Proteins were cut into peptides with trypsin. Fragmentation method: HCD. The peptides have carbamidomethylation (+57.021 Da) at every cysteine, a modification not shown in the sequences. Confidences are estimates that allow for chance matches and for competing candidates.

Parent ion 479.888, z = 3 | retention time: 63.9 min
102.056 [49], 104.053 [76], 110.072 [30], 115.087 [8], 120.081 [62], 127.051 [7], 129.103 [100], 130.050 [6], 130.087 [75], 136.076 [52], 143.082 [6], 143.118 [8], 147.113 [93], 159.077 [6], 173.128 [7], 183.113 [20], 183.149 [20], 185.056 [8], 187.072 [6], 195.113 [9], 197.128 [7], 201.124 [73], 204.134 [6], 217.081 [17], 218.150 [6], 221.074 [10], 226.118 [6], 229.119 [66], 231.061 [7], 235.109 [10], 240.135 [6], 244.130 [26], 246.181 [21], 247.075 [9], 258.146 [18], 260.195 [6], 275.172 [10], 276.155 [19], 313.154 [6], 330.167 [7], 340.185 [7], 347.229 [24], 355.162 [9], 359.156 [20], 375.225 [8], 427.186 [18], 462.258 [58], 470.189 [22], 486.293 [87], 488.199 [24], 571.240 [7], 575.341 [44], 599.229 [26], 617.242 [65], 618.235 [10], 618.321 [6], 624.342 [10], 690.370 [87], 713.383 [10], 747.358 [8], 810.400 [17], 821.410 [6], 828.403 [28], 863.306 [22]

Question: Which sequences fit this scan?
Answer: KDDEEMDIDTVK, secure, 99%

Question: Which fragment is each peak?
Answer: 102.056: E immonium; 104.053: M immonium; 129.103: y1-H2O; 130.087: y1-NH3; 147.113: y1; 173.128: internal TV-CO; 183.113: internal TV-H2O; 201.124: internal TV; 217.081: internal DT; 226.118: b2-H2O; 229.119: internal DI; 231.061: internal DD; 244.130: b2; 246.181: y2; 247.075: internal MD; 330.167: internal IDT; 347.229: y3; 359.156: b3; 462.258: y4; 470.189: b4-H2O; 488.199: b4; 575.341: y5; 599.229: b5-H2O; 617.242: b5; 690.370: y6; 821.410: y7; 863.306: b7

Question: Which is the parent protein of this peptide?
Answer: Snurportin-1 (SNUPN, O95149), residues 81 to 92.

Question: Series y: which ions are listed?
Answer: y1, y2, y3, y4, y5, y6 and y7.